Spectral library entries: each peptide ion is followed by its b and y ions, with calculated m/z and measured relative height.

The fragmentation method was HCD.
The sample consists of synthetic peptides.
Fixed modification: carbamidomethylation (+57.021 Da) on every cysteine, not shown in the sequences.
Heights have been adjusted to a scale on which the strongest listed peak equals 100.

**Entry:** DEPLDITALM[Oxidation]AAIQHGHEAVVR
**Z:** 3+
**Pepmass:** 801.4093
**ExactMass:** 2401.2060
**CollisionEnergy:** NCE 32
| m/z (Th) | abundance | ion |
| :--- | :--- | :--- |
| 175.119 | 17 | y1 |
| 245.077 | 18 | b2 |
| 274.187 | 3 | y2 |
| 342.130 | 10 | b3 |
| 444.293 | 4 | y4 |
| 452.741 | 9 | y8++ |
| 455.214 | 3 | b4 |
| 570.241 | 3 | b5 |
| 573.312 | 8 | y10++ |
| 608.831 | 3 | y11++ |
| 644.349 | 16 | y12++ |
| 683.325 | 7 | b6 |
| 710.394 | 9 | y6 |
| 717.867 | 19 | y13++ |
| 767.416 | 25 | y7 |
| 774.409 | 34 | y14++ |
| 809.928 | 33 | y15++ |
| 860.452 | 100 | y16++ |
| 904.475 | 25 | y8 |
| 916.994 | 32 | y17++ |
| 974.507 | 73 | y18++ |
| 1015.486 | 4 | b19++ |
| 1031.049 | 25 | y19++ |
| 1032.533 | 23 | y9 |
| 1079.576 | 22 | y20++ |
| 1145.617 | 14 | y10 |
| 1216.655 | 10 | y11 |
| 1287.692 | 4 | y12 |
$$$$

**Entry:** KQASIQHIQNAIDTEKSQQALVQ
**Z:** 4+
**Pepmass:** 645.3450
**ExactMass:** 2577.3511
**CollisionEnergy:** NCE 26
| m/z (Th) | abundance | ion |
| :--- | :--- | :--- |
| 110.071 | 2 | Imm-H |
| 147.076 | 100 | y1 |
| 246.145 | 30 | y2 |
| 407.223 | 3 | b11+++ |
| 517.791 | 5 | b9++ |
| 574.812 | 3 | b10++ |
| 610.331 | 17 | b11++ |
| 631.666 | 3 | b17+++ |
| 656.373 | 5 | b6 |
| 666.873 | 13 | b12++ |
| 674.352 | 8 | b18+++ |
| 680.359 | 6 | y12++ |
| 717.038 | 13 | b19+++ |
| 724.386 | 11 | b13++ |
| 740.717 | 46 | b20+++ |
| 773.415 | 13 | y7 |
| 774.740 | 3 | y21+++ |
| 778.412 | 35 | b21+++ |
| 811.435 | 13 | b22+++ |
| 839.431 | 14 | b15++ |
| 903.479 | 5 | b16++ |
| 1110.572 | 8 | b20++ |
| 1167.114 | 8 | b21++ |
$$$$

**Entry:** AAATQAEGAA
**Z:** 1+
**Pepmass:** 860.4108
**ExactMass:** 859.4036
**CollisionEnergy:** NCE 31
| m/z (Th) | abundance | ion |
| :--- | :--- | :--- |
| 143.081 | 32 | b2 |
| 161.092 | 5 | y2 |
| 214.119 | 63 | b3 |
| 218.114 | 16 | y3 |
| 315.166 | 58 | b4 |
| 347.156 | 7 | y4 |
| 418.193 | 26 | y5 |
| 443.225 | 100 | b5 |
| 514.262 | 98 | b6 |
| 546.252 | 10 | y6 |
| 643.305 | 36 | b7 |
| 700.326 | 46 | b8 |
| 771.363 | 32 | b9 |
$$$$

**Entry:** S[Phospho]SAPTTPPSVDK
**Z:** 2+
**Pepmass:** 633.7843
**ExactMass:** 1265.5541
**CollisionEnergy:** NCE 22
| m/z (Th) | abundance | ion |
| :--- | :--- | :--- |
| 147.113 | 1 | y1 |
| 255.038 | 6 | b2 |
| 262.140 | 3 | y2 |
| 326.075 | 34 | b3 |
| 471.251 | 100 | y9++ |
| 506.769 | 6 | y10++ |
| 524.175 | 1 | b5 |
| 545.293 | 1 | y5 |
| 625.223 | 2 | b6 |
| 642.346 | 34 | y6 |
| 743.393 | 8 | y7 |
| 844.441 | 3 | y8 |
| 941.494 | 83 | y9 |
$$$$

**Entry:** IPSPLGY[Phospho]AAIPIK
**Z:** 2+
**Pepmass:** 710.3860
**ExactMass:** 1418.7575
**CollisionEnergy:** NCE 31
| m/z (Th) | abundance | ion |
| :--- | :--- | :--- |
| 147.113 | 15 | y1 |
| 211.144 | 26 | b2 |
| 260.197 | 3 | y2 |
| 298.176 | 15 | b3 |
| 357.250 | 85 | y3 |
| 395.229 | 6 | b4 |
| 470.334 | 5 | y4 |
| 508.313 | 4 | b5 |
| 513.275 | 4 | y9++ |
| 541.371 | 2 | y5 |
| 561.802 | 100 | y10++ |
| 565.334 | 2 | b6 |
| 605.318 | 14 | y11++ |
| 612.408 | 4 | y6 |
| 653.844 | 43 | y12++ |
| 808.364 | 3 | b7 |
| 855.438 | 4 | y7 |
| 879.401 | 5 | b8 |
| 912.459 | 33 | y8 |
| 950.438 | 30 | b9 |
| 1025.543 | 10 | y9 |
| 1063.522 | 22 | b10 |
| 1122.596 | 29 | y10 |
| 1160.575 | 2 | b11 |
| 1209.628 | 22 | y11 |
| 1273.659 | 1 | b12 |
| 1306.681 | 4 | y12 |
$$$$

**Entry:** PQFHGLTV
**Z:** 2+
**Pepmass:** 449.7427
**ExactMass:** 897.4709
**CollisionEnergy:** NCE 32
| m/z (Th) | abundance | ion |
| :--- | :--- | :--- |
| 110.071 | 10 | Imm-H |
| 118.086 | 30 | y1 |
| 219.134 | 87 | y2 |
| 226.119 | 36 | b2 |
| 255.627 | 48 | b4++ |
| 284.137 | 94 | b5++ |
| 340.679 | 39 | b6++ |
| 373.187 | 23 | b3 |
| 391.203 | 27 | b7++ |
| 510.246 | 16 | b4 |
| 526.298 | 10 | y5 |
| 567.267 | 100 | b5 |
| 673.367 | 8 | y6 |
| 680.352 | 45 | b6 |
| 781.399 | 10 | b7 |
| 801.425 | 7 | y7 |
$$$$

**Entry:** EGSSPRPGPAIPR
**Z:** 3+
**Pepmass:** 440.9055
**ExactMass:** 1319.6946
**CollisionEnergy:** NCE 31
| m/z (Th) | abundance | ion |
| :--- | :--- | :--- |
| 175.119 | 5 | y1 |
| 187.071 | 1 | b2 |
| 272.172 | 13 | y2 |
| 277.176 | 8 | y5++ |
| 354.214 | 3 | y7++ |
| 385.256 | 5 | y3 |
| 432.264 | 5 | y8++ |
| 456.293 | 9 | y4 |
| 480.791 | 100 | y9++ |
| 524.307 | 19 | y10++ |
| 553.346 | 5 | y5 |
| 567.823 | 17 | y11++ |
| 610.367 | 4 | y6 |
| 707.420 | 13 | y7 |
$$$$

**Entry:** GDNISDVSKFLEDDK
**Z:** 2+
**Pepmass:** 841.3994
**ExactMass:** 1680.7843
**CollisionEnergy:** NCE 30
| m/z (Th) | abundance | ion |
| :--- | :--- | :--- |
| 147.113 | 28 | y1 |
| 173.056 | 10 | b2 |
| 262.140 | 63 | y2 |
| 287.099 | 100 | b3 |
| 377.167 | 27 | y3 |
| 400.183 | 20 | b4 |
| 487.215 | 11 | b5 |
| 506.209 | 27 | y4 |
| 598.296 | 5 | y10++ |
| 602.242 | 9 | b6 |
| 619.293 | 26 | y5 |
| 641.812 | 24 | y11++ |
| 698.354 | 13 | y12++ |
| 701.310 | 14 | b7 |
| 755.375 | 31 | y13++ |
| 766.362 | 38 | y6 |
| 788.342 | 5 | b8 |
| 812.889 | 4 | y14++ |
| 894.457 | 16 | y7 |
| 916.437 | 4 | b9 |
| 981.489 | 53 | y8 |
| 1063.505 | 13 | b10 |
| 1080.557 | 27 | y9 |
| 1176.589 | 7 | b11 |
| 1195.584 | 28 | y10 |
| 1282.616 | 100 | y11 |
| 1305.632 | 6 | b12 |
| 1395.700 | 6 | y12 |
| 1420.659 | 13 | b13 |
| 1535.686 | 5 | b14 |
$$$$

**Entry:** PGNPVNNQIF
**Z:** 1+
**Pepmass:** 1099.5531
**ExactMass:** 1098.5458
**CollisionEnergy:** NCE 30
| m/z (Th) | abundance | ion |
| :--- | :--- | :--- |
| 269.124 | 100 | b3 |
| 366.177 | 54 | b4 |
| 465.246 | 85 | b5 |
| 579.289 | 61 | b6 |
| 635.315 | 7 | y5 |
| 693.331 | 45 | b7 |
| 821.390 | 57 | b8 |
| 831.436 | 59 | y7 |
| 934.474 | 37 | b9 |
$$$$